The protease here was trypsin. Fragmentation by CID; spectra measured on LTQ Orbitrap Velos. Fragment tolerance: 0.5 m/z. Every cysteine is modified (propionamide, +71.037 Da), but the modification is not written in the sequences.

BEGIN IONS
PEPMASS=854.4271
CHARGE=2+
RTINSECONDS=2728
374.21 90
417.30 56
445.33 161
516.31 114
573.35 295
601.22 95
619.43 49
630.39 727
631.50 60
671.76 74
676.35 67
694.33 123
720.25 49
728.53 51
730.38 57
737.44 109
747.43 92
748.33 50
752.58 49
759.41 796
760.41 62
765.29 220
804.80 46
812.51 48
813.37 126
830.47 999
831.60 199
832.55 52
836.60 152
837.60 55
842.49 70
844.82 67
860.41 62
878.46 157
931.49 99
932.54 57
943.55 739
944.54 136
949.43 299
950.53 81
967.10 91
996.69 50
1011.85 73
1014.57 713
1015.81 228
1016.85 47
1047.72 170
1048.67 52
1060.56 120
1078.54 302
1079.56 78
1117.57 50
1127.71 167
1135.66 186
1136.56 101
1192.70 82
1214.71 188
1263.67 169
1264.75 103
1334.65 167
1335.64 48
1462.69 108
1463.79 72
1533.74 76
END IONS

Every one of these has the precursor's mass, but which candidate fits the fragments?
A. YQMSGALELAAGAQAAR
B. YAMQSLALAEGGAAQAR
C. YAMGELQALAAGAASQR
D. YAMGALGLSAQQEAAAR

Answer: B

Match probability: 0.99
Fragment ions: [(374.21, "y3"), (445.33, "y4"), (516.31, "y5"), (573.35, "y6"), (630.39, "y7"), (631.50, "y7 M+1"), (676.35, "b6-H2O"), (694.33, "b6"), (728.53, "y15-H2O(2+)"), (737.44, "a7 or y15(2+)"), (747.43, "b7-H2O"), (759.41, "y8"), (760.41, "y8 M+1"), (765.29, "b7"), (812.51, "y9-H2O"), (813.37, "y9-NH3"), (830.47, "y9"), (831.60, "y9 M+1"), (860.41, "b8-H2O"), (878.46, "b8"), (931.49, "b9-H2O"), (943.55, "y10"), (944.54, "y10 M+1"), (949.43, "b9"), (950.53, "b9 M+1"), (996.69, "y11-H2O"), (1014.57, "y11"), (1060.56, "b10-H2O"), (1078.54, "b10"), (1079.56, "b10 M+1"), (1117.57, "b11-H2O"), (1127.71, "y12"), (1135.66, "b11"), (1136.56, "b11 M+1"), (1192.70, "b12"), (1214.71, "y13"), (1263.67, "b13"), (1264.75, "b13 M+1"), (1334.65, "b14"), (1335.64, "b14 M+1"), (1462.69, "b15"), (1463.79, "b15 M+1"), (1533.74, "b16")]